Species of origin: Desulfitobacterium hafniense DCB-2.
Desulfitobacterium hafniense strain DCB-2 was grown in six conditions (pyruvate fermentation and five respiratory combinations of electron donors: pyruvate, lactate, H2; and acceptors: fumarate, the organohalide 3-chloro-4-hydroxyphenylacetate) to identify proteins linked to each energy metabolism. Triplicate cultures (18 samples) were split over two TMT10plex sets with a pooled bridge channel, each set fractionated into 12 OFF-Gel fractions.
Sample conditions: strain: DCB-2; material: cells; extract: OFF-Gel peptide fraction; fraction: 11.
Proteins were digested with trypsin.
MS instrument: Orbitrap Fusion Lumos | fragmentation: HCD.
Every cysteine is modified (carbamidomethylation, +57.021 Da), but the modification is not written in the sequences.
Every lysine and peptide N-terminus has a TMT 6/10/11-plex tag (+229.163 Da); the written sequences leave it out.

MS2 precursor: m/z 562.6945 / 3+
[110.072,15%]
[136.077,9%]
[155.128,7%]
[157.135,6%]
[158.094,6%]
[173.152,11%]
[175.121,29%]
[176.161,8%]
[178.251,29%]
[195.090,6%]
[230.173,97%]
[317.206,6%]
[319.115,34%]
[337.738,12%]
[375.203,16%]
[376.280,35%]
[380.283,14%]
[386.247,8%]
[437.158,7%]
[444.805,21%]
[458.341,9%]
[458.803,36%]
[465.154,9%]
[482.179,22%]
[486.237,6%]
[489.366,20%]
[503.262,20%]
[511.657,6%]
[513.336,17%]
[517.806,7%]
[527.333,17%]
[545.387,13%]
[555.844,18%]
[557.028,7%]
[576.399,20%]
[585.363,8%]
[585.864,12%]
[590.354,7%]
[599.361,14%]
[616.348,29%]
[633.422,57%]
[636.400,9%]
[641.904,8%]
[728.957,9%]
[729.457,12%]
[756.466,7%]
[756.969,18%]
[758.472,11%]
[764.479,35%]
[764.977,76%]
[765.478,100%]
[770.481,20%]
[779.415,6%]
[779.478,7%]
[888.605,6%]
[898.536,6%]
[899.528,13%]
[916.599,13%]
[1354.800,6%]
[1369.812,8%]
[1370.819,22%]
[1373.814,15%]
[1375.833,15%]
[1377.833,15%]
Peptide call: SKLEHGSIK (99%)
Calculated mass: 1685.0444 Da; Precursor mass error: +10.2 ppm; Explained intensity: 35%; Cleavages seen: 8 of 8; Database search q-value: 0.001; Protein: Transposase IS1634 family protein (Dhaf_1448, B8FNX6); Position in protein: 355-363; Taxon: Desulfitobacterium hafniense
Assignments: 110.07 is immonium H, 230.17 is intact tag, 317.21 is b(1), 337.74 is b(2)++, 376.28 is y(1), 458.80 is b(4)++, 489.37 is y(2), 527.33 is b(5)++, 555.84 is b(6)++, 576.40 is y(3), 590.35 is b(7)-H2O++, 599.36 is b(7)++, 633.42 is y(4), 770.48 is y(5), 888.61 is a(4), 899.53 is y(6), 916.60 is b(4)